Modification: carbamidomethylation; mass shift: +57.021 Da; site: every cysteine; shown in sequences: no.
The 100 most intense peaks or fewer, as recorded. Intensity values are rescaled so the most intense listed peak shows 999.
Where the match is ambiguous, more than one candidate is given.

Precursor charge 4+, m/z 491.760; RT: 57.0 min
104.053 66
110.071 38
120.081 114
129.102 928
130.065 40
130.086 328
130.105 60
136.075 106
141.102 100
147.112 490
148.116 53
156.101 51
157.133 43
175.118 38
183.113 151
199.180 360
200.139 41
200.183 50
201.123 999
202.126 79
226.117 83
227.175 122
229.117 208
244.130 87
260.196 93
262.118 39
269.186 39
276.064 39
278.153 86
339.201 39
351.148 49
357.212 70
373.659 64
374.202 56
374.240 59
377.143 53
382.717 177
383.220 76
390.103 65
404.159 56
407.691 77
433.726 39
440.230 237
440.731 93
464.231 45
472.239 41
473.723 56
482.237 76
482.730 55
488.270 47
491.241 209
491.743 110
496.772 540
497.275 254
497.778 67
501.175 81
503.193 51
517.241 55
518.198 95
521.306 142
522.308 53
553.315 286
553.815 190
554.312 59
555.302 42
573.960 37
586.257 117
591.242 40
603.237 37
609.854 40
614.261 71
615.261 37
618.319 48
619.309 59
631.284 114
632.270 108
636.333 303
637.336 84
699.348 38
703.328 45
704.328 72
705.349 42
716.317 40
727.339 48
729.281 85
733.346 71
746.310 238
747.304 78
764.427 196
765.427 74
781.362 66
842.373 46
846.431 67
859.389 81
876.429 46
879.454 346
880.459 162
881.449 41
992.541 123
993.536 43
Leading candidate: DLKCDNLLLDKDFNIK
P(correct): 99%
PTMs: only the fixed ones
Explained intensity: 76%
Measured neutral mass: 1963.011 Da
Ion assignments:
m/z 147.112: y1
m/z 260.196: y2
m/z 374.240: y3
m/z 521.306: y4
m/z 636.333: y5
m/z 764.427: y6
m/z 382.717: y6 2+
m/z 879.454: y7
m/z 440.230: y7 2+
m/z 992.541: y8
m/z 496.772: y8 2+
m/z 553.315: y9 2+
m/z 609.854: y10 2+
m/z 229.117: b2
m/z 357.212: b3
m/z 517.241: b4
m/z 632.270: b5
m/z 746.310: b6
m/z 373.659: b6 2+
m/z 859.389: b7
m/z 129.102: y1-H2O
m/z 130.086: y1-NH3
m/z 618.319: y5-H2O
m/z 619.309: y5-NH3
m/z 374.202: y6-NH3 2+
m/z 339.201: b3-H2O
m/z 614.261: b5-H2O
m/z 729.281: b6-NH3
m/z 842.373: b7-NH3
m/z 201.123: a2
m/z 199.180: internal LL-CO
m/z 227.175: internal LL
m/z 244.130: internal DK
m/z 262.118: internal FN
m/z 276.064: internal CD
m/z 377.143: internal DFN
m/z 404.159: internal KCD
m/z 472.239: internal LDKD
m/z 503.193: internal CDNL
m/z 518.198: internal KCDN
m/z 120.081: immonium F
m/z 130.105: y1-H2O isotope
m/z 148.116: y1 isotope
m/z 200.183: internal LL-CO isotope
m/z 202.126: a2 isotope
m/z 383.220: y6 2+ isotope
m/z 440.731: y7 2+ isotope
m/z 497.275: y8 2+ isotope
m/z 497.778: y8 2+ 2nd isotope
m/z 522.308: y4 isotope
m/z 553.815: y9 2+ isotope
m/z 554.312: y9 2+ 2nd isotope
m/z 615.261: b5-H2O isotope
m/z 637.336: y5 isotope
m/z 765.427: y6 isotope
m/z 880.459: y7 isotope
m/z 993.536: y8 isotope

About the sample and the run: Taxon: Homo sapiens. The peptides come from proteins digested with trypsin. How were the ions fragmented? By HCD.